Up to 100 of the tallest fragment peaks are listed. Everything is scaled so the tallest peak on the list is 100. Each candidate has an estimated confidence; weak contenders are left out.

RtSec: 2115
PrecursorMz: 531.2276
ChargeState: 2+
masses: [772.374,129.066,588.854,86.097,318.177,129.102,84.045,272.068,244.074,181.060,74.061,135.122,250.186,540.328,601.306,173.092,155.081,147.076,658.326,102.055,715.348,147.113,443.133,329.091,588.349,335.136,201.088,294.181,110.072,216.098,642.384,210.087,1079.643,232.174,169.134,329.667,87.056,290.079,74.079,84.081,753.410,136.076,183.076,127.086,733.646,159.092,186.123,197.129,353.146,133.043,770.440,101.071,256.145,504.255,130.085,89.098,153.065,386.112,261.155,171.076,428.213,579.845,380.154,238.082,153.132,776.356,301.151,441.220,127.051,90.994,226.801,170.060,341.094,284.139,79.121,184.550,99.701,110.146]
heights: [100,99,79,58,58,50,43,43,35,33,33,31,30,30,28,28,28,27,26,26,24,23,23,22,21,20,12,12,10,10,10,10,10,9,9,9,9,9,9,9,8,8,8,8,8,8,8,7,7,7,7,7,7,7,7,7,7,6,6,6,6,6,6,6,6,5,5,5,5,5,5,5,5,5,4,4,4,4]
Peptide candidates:
* EC[+57.0215]GGGPWGNK [almost certain, 99%]
Modifications: carbamidomethylation on C2
Theoretical neutral mass: 1060.4396 Da
Protein's organism: Homo sapiens
Interpreted peaks: 147.113 y1; 261.155 y2; 318.177 y3; 504.255 y4; 601.306 y5; 658.326 y6; 329.667 y6++; 715.348 y7; 772.374 y8; 290.079 b2; 129.102 y1-H2O; 130.085 y1-NH3; 301.151 y3-NH3; 272.068 b2-H2O; 329.091 b3-H2O; 386.112 b4-H2O; 443.133 b5-H2O; 102.055 a1; 84.045 immonium E-H2O; 84.081 immonium K-NH3; 87.056 immonium N; 133.043 immonium C(cam); 159.092 immonium W

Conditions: This one is from Homo sapiens. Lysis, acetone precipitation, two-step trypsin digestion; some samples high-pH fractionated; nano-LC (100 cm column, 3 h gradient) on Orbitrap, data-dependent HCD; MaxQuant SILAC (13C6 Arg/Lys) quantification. Conditions of this sample: strain: HCA2-hTert; material: primary fibroblasts; genotype: ATG7 knockout; treatment: heavy SILAC labeling (13C6 Arg, 13C6 Lys); time: 6 days of labeling; medium: SILAC MEM with 15% dialyzed FBS; setting: confluent quiescent culture. The experiment used HCD for fragmentation.